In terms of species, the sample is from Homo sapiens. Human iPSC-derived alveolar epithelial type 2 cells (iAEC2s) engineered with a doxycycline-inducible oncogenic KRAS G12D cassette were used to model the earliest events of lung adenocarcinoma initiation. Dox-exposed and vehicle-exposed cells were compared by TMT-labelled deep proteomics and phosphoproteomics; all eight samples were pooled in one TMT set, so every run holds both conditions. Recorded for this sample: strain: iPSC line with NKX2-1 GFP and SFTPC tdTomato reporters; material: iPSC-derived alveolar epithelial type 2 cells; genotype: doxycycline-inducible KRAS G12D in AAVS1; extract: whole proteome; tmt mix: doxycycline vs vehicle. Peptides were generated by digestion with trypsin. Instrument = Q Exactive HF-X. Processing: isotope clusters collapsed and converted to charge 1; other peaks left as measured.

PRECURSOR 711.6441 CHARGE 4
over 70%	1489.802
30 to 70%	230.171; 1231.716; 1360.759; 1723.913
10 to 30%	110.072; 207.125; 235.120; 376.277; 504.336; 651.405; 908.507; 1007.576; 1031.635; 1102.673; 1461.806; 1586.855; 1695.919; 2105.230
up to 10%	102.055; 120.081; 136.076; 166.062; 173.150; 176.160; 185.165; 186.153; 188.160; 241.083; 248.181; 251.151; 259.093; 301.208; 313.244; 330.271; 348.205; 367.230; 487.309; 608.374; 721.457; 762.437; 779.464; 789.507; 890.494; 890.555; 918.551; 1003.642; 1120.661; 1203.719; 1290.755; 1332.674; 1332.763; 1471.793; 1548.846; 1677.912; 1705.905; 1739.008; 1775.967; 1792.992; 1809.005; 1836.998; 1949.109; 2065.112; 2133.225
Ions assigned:
mz,ion
376.277,y1
504.336,y2
651.405,y3
779.464,y4
908.507,y5
1007.576,y6
1120.661,y7
301.208,b1
789.507,b3
918.551,b4
1031.635,b5
1102.673,b6
1231.716,b7
1360.759,b8
1489.802,b9
1586.855,b10
1723.913,b11
1836.998,b12
2065.112,b14
487.309,y2-17
762.437,y4-17
890.494,y5-18
1471.793,b9-18
1705.905,b11-18
890.555,a4
1003.642,a5
1203.719,a7
1332.763,a8
1461.806,a9
1695.919,a11
1809.005,a12
207.125,internal PH-28
235.120,internal PH
241.083,internal EE-18
251.151,internal HL
259.093,internal EE
348.205,internal PHL
102.055,Imm-E
110.072,Imm-H
120.081,Imm-F
230.171,tag ion
Best match: (+229.16)-AMK(+229.16)ELAEEEPHLVEQFQK(+229.16)
P(correct): 0.99
Mods: a TMT 6/10/11-plex tag on the N-terminus, a TMT 6/10/11-plex tag on K3 and a TMT 6/10/11-plex tag on K18 | Chemical formula: C119[13C]12H210N27[15N]3O37S | Mass error: -1.2 ppm | Explained intensity: 84% | Bonds covered: 16 of 17 | Organism: Homo sapiens | Neutral mass: 2842.547 Da